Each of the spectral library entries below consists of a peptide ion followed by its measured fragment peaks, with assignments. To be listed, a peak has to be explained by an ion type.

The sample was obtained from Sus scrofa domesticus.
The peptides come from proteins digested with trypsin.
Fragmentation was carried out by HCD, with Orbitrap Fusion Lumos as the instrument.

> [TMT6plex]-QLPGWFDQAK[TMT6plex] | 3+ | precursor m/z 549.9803
120.081 59 immonium F
159.092 66 immonium W
230.170 55 cleaved tag
330.234 18 a1+
341.160 8 internal PGW
358.229 92 b1+
376.276 71 y1+
443.318 19 a2+
447.313 60 y2+
471.313 100 b2+
558.345 30 y3-NH3+
568.365 8 b3+
575.371 25 y3+
597.393 10 a4+
625.387 88 b4+
673.372 8 y4-NH3+
690.398 26 y4+
783.471 39 a5+
811.466 19 b5+
837.467 6 y5+
Confidence in the match: 99%

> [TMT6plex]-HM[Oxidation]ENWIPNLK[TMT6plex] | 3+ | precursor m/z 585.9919
110.071 14 immonium H
159.091 49 immonium W
184.108 3 internal PN-CO
212.103 14 internal PN
230.170 80 cleaved tag
257.635 9 b2++
322.157 17 b3++
339.234 16 a1+
342.218 5 y4-NH3++
350.731 7 y4++
367.229 30 b1+
376.276 59 y1+
379.179 37 b4++
450.267 7 b2-CH4SO+
472.218 5 b5++
489.360 31 y2+
514.264 7 b2+
579.309 10 b3-CH4SO+
603.402 35 y3+
615.312 4 a3+
643.307 8 b3+
693.351 43 b4-CH4SO+
700.455 100 y4+
729.354 6 a4+
757.349 47 b4+
879.429 9 b5-CH4SO+
915.433 13 a5+
943.427 10 b5+
Confidence in the match: 99%

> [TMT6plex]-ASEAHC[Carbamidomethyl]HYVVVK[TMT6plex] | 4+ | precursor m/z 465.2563
110.071 60 immonium H
133.043 5 immonium C(cam)
136.075 79 immonium Y
209.103 3 internal AH
230.170 45 cleaved tag
270.102 16 internal HC[Carbamidomethyl]-CO
273.134 8 internal HY-CO
273.212 3 a1+
298.096 14 internal HC[Carbamidomethyl]
301.129 4 internal HY
301.207 8 b1+
341.494 2 b7+++
359.249 4 y1-NH3+
360.244 2 a2+
363.192 31 b5++
370.229 2 b2-H2O+
376.276 100 y1+
388.239 12 b2+
435.155 2 internal HC[Carbamidomethyl]H
443.208 42 b6++
461.160 5 internal C[Carbamidomethyl]HY
475.344 83 y2+
489.287 13 a3+
499.270 2 b3-H2O+
511.737 38 b7++
517.282 49 b3+
560.324 10 a4+
570.308 2 b4-H2O+
574.413 40 y3+
588.319 75 b4+
593.269 11 b8++
673.480 5 y4+
697.383 20 a5+
707.368 2 b5-H2O+
725.377 53 b5+
857.413 23 a6+
885.408 46 b6+
Confidence in the match: 99%